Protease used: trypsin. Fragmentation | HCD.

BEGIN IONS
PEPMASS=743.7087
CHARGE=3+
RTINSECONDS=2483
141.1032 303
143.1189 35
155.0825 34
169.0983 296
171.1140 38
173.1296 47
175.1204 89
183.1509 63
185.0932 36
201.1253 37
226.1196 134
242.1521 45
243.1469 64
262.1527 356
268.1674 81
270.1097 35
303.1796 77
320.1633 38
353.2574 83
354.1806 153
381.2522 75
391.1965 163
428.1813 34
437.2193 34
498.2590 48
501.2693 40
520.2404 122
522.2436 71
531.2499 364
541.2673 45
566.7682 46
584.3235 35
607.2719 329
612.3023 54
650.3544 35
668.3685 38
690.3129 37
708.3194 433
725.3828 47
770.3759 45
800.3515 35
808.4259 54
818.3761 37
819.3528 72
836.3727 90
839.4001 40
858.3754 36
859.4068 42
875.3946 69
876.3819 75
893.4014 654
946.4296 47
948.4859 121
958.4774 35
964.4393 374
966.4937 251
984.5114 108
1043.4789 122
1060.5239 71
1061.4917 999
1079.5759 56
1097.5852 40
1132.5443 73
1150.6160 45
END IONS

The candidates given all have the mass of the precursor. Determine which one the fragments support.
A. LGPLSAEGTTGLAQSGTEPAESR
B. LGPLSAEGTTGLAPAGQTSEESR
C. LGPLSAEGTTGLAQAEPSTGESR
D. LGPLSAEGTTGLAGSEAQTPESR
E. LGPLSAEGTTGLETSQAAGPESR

B, i.e. LGPLSAEGTTGLAPAGQTSEESR. Ion types: b and y; matched: 14 for A, 19 for B, 14 for C, 14 for D and 12 for E.

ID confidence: 0.99
Ion assignments:
mz,ion
175.1204,y1
262.1527,y2
391.1965,y3
520.2404,y4
607.2719,y5
708.3194,y6
836.3727,y7
893.4014,y8
964.4393,y9
1061.4917,y10
531.2499,y10^2
566.7682,y11^2
171.1140,b2
268.1674,b3
381.2522,b4
668.3685,b7
725.3828,b8
984.5114,b11
1097.5852,b12
690.3129,y6-18
818.3761,y7-18
819.3528,y7-17
875.3946,y8-18
876.3819,y8-17
946.4296,y9-18
1043.4789,y10-18
522.2436,y10-18^2
650.3544,b7-18
808.4259,b9-18
966.4937,b11-18
1079.5759,b12-18
1150.6160,b13-18
143.1189,a2
353.2574,a4
141.1032,int AP-28
155.0825,int GP
169.0983,int AP
173.1296,int LS-28
201.1253,int LS
226.1196,int PAG
242.1521,int GLA
354.1806,int PAGQ
498.2590,int PLSAE